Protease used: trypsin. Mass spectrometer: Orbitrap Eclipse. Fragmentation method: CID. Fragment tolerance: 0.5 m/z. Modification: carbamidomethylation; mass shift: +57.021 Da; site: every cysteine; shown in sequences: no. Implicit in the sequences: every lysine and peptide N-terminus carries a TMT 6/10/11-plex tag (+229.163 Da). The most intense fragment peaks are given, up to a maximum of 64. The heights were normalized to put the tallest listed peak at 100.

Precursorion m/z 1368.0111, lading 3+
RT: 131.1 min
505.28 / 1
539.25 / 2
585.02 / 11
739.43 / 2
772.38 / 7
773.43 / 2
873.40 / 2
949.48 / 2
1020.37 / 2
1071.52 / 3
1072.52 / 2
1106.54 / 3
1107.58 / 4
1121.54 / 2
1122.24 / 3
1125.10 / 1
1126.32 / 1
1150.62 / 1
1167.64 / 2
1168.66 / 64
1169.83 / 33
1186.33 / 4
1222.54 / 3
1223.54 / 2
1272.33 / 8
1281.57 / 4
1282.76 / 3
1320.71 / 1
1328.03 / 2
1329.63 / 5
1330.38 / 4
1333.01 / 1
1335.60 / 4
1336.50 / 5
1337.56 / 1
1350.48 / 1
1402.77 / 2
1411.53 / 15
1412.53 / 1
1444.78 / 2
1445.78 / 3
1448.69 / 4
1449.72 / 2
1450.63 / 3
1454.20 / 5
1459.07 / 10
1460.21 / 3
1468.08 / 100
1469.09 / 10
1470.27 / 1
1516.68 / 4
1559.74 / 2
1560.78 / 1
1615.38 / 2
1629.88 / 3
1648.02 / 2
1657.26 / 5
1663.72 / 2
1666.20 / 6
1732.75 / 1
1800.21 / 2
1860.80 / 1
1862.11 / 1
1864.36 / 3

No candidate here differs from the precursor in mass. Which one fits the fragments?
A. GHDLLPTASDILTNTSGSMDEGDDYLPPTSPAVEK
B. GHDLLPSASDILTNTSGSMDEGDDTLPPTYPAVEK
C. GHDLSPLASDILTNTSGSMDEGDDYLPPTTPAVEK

GHDLSPLASDILTNTSGSMDEGDDYLPPTTPAVEK, labeled C.

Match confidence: 0.99
Fragment matches: 585.02 = y9^2+ | 772.38 = y5 | 773.43 = y5 isotope | 873.40 = y6 | 949.48 = b7 | 1071.52 = y8 | 1072.52 = y8 isotope | 1107.58 = b9 | 1121.54 = b20^2+ | 1168.66 = y9 | 1169.83 = y9 isotope | 1222.54 = b10 | 1223.54 = b10 isotope | 1272.33 = b23^2+ | 1281.57 = y10 | 1282.76 = y10 isotope | 1328.03 = y23^2+ | 1329.63 = b24^2+ | 1335.60 = b11 | 1411.53 = b25^2+ | 1444.78 = y11 | 1448.69 = b12 | 1449.72 = b12 isotope | 1459.07 = b26-NH3^2+ or b26-H2O^2+ | 1468.08 = b26^2+ | 1559.74 = y12 | 1560.78 = y12 isotope | 1615.38 = b29^2+ | 1666.20 = b30^2+